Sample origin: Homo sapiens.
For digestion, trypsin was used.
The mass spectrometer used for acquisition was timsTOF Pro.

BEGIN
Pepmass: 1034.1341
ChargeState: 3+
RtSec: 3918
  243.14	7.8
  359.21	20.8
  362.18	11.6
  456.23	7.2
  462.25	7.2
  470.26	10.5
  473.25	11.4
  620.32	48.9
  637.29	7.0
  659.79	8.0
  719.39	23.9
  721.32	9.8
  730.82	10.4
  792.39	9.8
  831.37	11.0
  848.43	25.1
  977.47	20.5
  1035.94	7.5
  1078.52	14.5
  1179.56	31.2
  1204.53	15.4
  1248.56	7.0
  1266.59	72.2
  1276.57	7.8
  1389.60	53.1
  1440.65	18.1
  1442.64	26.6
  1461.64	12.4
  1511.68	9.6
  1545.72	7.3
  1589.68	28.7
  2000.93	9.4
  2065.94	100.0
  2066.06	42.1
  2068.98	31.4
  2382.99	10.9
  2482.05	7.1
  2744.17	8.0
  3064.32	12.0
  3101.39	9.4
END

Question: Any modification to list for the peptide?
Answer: The answer is yes: oxidation on M8 and propionamide on C16.

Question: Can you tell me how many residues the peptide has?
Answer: The peptide is 27 residues long.

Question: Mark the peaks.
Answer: 359.21 [y3], 473.25 [y4], 620.32 [y5], 719.39 [y6], 848.43 [y7], 977.47 [y8], 1078.52 [y9], 1179.56 [y10], 1266.59 [y11], 1440.65 [y12], 1511.68 [y13], 470.26 [b4], 1204.53 [b10], 659.79 [b11²⁺], 1389.60 [b12], 730.82 [b13²⁺], 1589.68 [b14], 456.23 [y4-NH3], 1442.64 [b13-H2O]

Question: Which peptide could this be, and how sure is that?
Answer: NIIEATHM(+15.99)YDNAAEAC(+71.04)STTEEVFNSPR [99%]

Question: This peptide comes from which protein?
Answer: Rho GTPase-activating protein 35 (ARHGAP35, Q9NRY4), residues 946 to 972.

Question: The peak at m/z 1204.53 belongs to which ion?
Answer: The peak at m/z 1204.53 comes from b10, that is, the first 10 residues (NIIEATHMYD), charge 1+.

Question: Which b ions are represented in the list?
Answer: b4, b10, b11, b12, b13 and b14.

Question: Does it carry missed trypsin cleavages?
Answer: None were missed.